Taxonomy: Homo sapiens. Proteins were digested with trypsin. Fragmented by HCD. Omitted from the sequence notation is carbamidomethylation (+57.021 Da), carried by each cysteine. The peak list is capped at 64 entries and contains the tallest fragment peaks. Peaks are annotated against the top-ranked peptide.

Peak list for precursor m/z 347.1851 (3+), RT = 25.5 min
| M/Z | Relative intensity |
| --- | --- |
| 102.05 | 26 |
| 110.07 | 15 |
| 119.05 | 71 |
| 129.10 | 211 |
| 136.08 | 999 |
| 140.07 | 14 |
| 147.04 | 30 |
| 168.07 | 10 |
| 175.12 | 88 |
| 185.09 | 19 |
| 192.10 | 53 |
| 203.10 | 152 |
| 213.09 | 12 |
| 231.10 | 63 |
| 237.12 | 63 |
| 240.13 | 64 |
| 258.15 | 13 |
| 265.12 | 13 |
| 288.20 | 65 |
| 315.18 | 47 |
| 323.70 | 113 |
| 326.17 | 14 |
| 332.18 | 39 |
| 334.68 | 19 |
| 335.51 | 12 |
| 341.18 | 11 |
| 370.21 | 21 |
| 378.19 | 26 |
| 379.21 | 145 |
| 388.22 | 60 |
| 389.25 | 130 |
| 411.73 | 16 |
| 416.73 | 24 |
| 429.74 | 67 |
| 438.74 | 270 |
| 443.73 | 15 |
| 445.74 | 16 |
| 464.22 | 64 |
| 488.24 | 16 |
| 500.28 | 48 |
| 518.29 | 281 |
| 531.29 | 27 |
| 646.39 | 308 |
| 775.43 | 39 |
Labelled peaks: [(102.05, "imm. E"), (136.08, "imm. Y"), (175.12, "y1"), (203.10, "internal TE-CO"), (213.09, "internal TE-H2O"), (231.10, "internal TE"), (237.12, "a2"), (240.13, "internal EK-H2O"), (258.15, "internal EK"), (265.12, "b2"), (288.20, "y2"), (315.18, "y5-NH3++"), (323.70, "y5++"), (341.18, "parent-H2O+++"), (379.21, "y6-H2O++"), (388.22, "y6++"), (389.25, "y3"), (429.74, "y7-H2O++"), (438.74, "y7++"), (488.24, "internal TEKE"), (500.28, "y4-H2O"), (518.29, "y4"), (646.39, "y5"), (775.43, "y6")]
Matches:
1. YTEKETLR, probability 99%
Modifications: none | Elemental formula: C45H74N12O16 | Monoisotopic mass: 1038.5346 Da | Precursor mass error: -1.1 ppm | Protein match: Probable E3 ubiquitin-protein ligase HERC4 (HERC4, Q5GLZ8) | Protein positions: 1034-1041 | Organism: Homo sapiens | Order not fixed by the main ion series: none